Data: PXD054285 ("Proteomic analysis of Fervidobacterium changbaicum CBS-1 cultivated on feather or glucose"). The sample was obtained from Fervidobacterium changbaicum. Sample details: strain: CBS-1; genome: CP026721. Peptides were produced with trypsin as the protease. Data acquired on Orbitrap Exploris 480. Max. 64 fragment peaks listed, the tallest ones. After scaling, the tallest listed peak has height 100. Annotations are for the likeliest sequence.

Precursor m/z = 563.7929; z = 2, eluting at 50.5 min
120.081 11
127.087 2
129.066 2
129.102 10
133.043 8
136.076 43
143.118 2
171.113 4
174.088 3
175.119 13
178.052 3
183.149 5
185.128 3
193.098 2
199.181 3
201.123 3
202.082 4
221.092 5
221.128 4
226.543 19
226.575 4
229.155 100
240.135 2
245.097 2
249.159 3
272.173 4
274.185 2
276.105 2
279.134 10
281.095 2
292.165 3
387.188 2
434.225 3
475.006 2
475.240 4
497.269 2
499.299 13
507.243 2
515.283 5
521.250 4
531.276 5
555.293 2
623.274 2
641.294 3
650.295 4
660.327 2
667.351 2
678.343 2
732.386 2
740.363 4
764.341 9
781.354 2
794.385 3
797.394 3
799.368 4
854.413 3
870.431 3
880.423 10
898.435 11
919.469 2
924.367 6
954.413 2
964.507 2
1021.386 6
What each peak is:
y2 229.155
b2 221.092
b5 641.294
b6 740.363
b8 898.435
b8-H2O 880.423
a2 193.098
a8 870.431
internal-YK 292.165
internal-EVGT 387.188
Y immonium 136.076
Candidate: YGYKEVGTPL
Chance of being right: 0.99
Close rivals: none in contention
Elemental formula: C53H79N11O16; Monoisotopic mass: 1125.5706 Da; Precursor mass error: +0.6 ppm; Explained intensity: 45%; Organism: Fervidobacterium changbaicum; Measured neutral mass: 1125.571 Da; Specificity: one end was not made by the enzyme; Order taken from the database: Y1-G2, Y3-E5, G7-T8, P9-L10